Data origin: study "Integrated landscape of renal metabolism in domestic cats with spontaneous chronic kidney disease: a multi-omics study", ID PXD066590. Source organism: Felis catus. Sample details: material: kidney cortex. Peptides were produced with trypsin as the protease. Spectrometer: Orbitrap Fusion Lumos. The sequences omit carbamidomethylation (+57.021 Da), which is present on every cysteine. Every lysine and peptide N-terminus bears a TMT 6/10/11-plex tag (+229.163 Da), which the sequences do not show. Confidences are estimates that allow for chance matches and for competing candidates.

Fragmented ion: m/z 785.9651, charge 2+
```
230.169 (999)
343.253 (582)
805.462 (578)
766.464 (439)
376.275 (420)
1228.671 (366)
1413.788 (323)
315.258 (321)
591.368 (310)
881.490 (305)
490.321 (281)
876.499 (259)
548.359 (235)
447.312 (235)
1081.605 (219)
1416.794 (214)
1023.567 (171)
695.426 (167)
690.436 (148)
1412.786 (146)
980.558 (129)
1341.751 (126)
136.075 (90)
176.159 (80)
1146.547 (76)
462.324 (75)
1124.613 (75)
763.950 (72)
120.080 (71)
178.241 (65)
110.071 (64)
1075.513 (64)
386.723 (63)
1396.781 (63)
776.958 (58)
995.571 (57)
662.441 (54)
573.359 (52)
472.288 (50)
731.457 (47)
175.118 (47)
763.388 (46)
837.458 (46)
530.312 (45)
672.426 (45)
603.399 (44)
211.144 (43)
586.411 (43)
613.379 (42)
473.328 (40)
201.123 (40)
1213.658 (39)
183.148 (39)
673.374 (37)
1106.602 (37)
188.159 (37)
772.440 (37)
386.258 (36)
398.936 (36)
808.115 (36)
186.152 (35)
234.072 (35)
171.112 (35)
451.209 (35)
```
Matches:
  IFTVDAFTAK (confident, 99%)
Modified residues: only the fixed ones; Monoisotopic mass: 1569.9172 Da; Mass error: -1.0 ppm; Matched intensity: 74%; Bond coverage: 9 of 9; Cleavage: one end was not made by the enzyme; Residues the ladder does not order: none
Fragment assignments:
m/z 376.275: y1
m/z 447.312: y2
m/z 548.359: y3
m/z 695.426: y4
m/z 766.464: y5
m/z 881.490: y6
m/z 980.558: y7
m/z 1081.605: y8
m/z 1228.671: y9
m/z 343.253: b1
m/z 490.321: b2
m/z 591.368: b3
m/z 690.436: b4
m/z 805.462: b5
m/z 876.499: b6
m/z 1023.567: b7
m/z 1124.613: b8
m/z 573.359: b3-H2O
m/z 672.426: b4-H2O
m/z 1106.602: b8-H2O
m/z 315.258: a1
m/z 462.324: a2
m/z 662.441: a4
m/z 995.571: a7
m/z 776.958: prec-H2O^2+
m/z 201.123: internal TV
m/z 120.080: immonium F
m/z 230.169: tag ion